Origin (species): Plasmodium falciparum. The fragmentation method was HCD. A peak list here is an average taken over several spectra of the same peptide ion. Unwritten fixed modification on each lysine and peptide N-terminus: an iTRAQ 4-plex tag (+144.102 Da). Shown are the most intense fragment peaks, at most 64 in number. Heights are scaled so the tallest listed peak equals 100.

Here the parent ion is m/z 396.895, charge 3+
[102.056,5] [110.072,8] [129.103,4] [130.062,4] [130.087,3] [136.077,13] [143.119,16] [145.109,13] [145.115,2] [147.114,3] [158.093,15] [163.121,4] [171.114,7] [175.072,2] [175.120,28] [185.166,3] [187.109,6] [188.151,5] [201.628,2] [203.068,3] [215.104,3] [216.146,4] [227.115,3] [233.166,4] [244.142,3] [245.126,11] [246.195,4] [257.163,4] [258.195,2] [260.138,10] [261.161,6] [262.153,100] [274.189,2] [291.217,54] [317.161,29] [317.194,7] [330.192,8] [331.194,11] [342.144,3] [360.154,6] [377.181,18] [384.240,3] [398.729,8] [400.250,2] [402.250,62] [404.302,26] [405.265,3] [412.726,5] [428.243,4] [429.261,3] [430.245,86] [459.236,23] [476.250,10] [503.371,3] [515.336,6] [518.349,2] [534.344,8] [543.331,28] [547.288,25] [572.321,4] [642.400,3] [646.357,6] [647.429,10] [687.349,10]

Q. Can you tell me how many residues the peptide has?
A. 10 amino acid residues.

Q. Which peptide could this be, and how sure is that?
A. DGIIVAVDSR (confidence 99%)

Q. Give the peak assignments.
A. 143.119 int. GI-CO | 145.109 cleaved tag | 158.093 y1-NH3+ | 171.114 int. GI | 175.072 int. DS-CO | 175.120 y1+ | 187.109 int. VD-CO | 203.068 int. DS | 215.104 int. VD | 244.142 y2-H2O+ | 245.126 y2-NH3+ | 260.138 b1+ | 262.153 y2+ | 317.161 b2+ | 360.154 y3-NH3+ | 377.181 y3+ | 402.250 a3+ | 430.245 b3+ | 476.250 y4+ | 515.336 a4+ | 543.331 b4+ | 547.288 y5+ | 642.400 b5+ | 646.357 y6+

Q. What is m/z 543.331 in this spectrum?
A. The m/z 543.331 peak is b4+, meaning the first 4 residues (DGII), charge 1+.

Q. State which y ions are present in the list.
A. y1, y2, y3, y4, y5 and y6.

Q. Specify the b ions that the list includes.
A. b1, b2, b3, b4 and b5.